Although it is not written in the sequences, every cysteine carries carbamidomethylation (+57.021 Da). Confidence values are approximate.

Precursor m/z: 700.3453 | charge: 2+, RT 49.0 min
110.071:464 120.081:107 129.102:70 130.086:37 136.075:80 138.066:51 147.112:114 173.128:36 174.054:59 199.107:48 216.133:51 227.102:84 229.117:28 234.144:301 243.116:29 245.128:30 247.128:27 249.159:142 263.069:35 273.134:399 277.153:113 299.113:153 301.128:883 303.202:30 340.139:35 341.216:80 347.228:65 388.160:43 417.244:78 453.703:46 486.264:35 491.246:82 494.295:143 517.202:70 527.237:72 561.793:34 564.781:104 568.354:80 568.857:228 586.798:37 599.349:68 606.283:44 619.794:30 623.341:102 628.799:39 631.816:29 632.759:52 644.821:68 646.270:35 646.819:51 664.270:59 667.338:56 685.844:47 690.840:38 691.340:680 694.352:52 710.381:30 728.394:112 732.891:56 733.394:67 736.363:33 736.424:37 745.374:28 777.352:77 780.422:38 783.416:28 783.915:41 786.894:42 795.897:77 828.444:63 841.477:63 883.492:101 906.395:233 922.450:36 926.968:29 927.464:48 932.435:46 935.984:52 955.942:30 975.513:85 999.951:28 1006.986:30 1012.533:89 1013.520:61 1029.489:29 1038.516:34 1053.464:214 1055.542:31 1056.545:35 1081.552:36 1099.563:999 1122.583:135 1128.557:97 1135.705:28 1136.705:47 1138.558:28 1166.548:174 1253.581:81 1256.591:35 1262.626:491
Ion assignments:
- immonium H, 110.07
- immonium F, 120.08
- y1-18, 129.10
- y1-17, 130.09
- immonium Y, 136.08
- y1, 147.11
- y2-18, 216.13
- y2, 234.14
- a2, 273.13
- b2, 301.13
- y3, 347.23
- b3, 388.16
- b7(2+), 453.70
- y4, 494.30
- b4, 517.20
- b8(2+), 527.24
- y5, 623.34
- y10(2+), 631.82
- b5, 664.27
- p-18(2+), 691.34
- y6, 736.42
- b6, 777.35
- y7, 883.49
- b7, 906.40
- y8, 1012.53
- b8, 1053.46
- y9-18, 1081.55
- y9, 1099.56
- a9, 1138.56
- b9, 1166.55
- b10, 1253.58
- y10, 1262.63
Best hit: HYSEFIEFLSK
Estimated confidence: confident, 99%
PTMs: none
Theoretical neutral mass: 1398.6820 Da
Precursor mass error: -4.2 ppm
Backbone bonds with an ion: 10 of 10
Residues whose order the peaks leave open: none

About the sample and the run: Experimental condition: run type: standard. Note that fragmentation was by HCD. Material: synthetic peptides.